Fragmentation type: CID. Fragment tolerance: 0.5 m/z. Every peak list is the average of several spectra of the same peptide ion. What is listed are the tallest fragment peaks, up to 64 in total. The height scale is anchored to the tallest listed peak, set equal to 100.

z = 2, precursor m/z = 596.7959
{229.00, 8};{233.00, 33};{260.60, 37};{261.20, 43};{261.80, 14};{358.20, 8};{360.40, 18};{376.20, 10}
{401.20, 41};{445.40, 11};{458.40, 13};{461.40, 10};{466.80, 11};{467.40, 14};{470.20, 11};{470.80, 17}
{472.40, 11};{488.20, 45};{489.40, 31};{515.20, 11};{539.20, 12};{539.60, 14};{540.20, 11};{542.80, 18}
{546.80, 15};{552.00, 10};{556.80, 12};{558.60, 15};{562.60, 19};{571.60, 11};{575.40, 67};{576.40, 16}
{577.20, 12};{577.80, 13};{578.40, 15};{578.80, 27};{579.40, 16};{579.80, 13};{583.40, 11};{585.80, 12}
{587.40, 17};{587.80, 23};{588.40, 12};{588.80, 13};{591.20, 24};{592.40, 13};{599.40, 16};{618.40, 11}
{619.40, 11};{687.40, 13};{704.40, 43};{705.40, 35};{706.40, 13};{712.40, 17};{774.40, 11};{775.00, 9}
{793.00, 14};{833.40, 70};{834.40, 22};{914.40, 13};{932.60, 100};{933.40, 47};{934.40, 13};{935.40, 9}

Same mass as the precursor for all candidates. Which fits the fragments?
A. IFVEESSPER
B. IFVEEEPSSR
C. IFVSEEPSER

A, IFVEESSPER. The b and y ion matches total 13 for A, 11 for B and 9 for C.

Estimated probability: 99%
What each peak is:
233.00 a2
261.20 b2
360.40 b3
401.20 y3
461.40 a4
466.80 y8^2+
488.20 y4
575.40 y5
576.40 y5 iso1
587.80 parent-18^2+
618.40 b5
687.40 b6-18 or y6-17
704.40 y6
774.40 b7-18
833.40 y7
834.40 y7 iso1
932.60 y8
933.40 y8 iso1